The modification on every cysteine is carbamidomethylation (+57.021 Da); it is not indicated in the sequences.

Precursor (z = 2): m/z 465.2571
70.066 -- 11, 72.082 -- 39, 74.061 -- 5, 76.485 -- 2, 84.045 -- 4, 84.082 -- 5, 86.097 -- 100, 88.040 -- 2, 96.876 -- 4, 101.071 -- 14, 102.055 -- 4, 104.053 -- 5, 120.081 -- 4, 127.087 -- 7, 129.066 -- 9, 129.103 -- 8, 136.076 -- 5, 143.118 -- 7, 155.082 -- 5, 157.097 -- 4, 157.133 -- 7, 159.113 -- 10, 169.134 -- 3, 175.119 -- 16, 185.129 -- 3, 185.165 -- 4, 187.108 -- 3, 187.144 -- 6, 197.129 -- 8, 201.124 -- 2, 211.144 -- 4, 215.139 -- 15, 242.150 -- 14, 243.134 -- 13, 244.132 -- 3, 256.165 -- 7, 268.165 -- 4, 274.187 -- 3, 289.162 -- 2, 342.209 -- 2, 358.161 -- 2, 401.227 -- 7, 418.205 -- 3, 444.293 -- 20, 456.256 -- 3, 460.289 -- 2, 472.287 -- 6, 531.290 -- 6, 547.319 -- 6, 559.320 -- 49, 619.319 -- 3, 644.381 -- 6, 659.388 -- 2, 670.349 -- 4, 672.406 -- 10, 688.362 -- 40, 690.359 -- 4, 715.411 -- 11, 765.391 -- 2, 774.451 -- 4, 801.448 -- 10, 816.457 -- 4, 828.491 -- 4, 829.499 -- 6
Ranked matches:
  GALEDGLVR | high, 99%
Modifications: none
Mass error: +2.0 ppm
Bonds covered: 6 of 8
Precursor neutral mass: 928.500 Da
Identified fragments: Imm-V = 72.082 | Imm-E-18 = 84.045 | Imm-L/I = 86.097 | Imm-D = 88.040 | a2 = 101.071 | Imm-E = 102.055 | b2 = 129.066 | int AL-28 = 157.133 | y1 = 175.119 | int AL = 185.129 | int LE-28 = 215.139 | b3 = 242.150 | int LE = 243.134 | y2 = 274.187 | int LED = 358.161 | y7^2 = 401.227 | y4 = 444.293 | precursor-18^2 = 456.256 | y5 = 559.320 | y6-18 = 670.349 | y6 = 688.362 | y7 = 801.448

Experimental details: Conditions of this sample: organism: Synechococcus; treatment: cyanophage infection. The peptides result from digestion with trypsin. Instrument = Q Exactive; fragmentation = HCD.